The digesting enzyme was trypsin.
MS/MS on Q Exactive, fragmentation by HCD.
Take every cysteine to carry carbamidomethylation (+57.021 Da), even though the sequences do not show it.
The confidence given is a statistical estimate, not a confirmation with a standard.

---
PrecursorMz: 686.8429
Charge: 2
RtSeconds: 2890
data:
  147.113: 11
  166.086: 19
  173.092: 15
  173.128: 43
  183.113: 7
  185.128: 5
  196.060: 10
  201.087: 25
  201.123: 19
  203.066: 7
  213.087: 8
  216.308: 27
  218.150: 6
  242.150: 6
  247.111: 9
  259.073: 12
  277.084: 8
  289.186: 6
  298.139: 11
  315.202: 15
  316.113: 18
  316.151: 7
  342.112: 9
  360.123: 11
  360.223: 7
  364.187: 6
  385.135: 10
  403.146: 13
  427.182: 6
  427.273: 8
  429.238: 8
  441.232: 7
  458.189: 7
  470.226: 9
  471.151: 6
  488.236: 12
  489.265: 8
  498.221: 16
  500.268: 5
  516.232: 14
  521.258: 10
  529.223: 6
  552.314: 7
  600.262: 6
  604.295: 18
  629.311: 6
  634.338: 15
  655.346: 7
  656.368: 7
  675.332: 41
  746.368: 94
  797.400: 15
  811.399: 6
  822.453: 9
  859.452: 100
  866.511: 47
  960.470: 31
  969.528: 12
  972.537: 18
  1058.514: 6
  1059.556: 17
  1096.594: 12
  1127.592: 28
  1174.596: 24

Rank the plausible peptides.
EM(ox)TEPLNLNPAK
Chance of being right: 99%
Runners-up: none

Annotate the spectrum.
147.113 (y1), 201.123 (y2-17), 213.087 (b2-64), 218.150 (y2), 259.073 (b2-18), 277.084 (b2), 315.202 (y3), 360.123 (b3-18), 429.238 (y4), 489.265 (y9-18^2+), 656.368 (y6), 866.511 (y8), 1096.594 (y10)
Further peaks fit a co-eluting peptide: AEDSLLAADEAAAK (2+), giving 201.087 (b2), 289.186 (y3), 316.113 (b3), 360.223 (y4), 403.146 (b4), 516.232 (b5), 604.295 (y6), 629.311 (b6), 675.332 (y7), 746.368 (y8), 859.452 (y9), 972.537 (y10), 1174.596 (y12)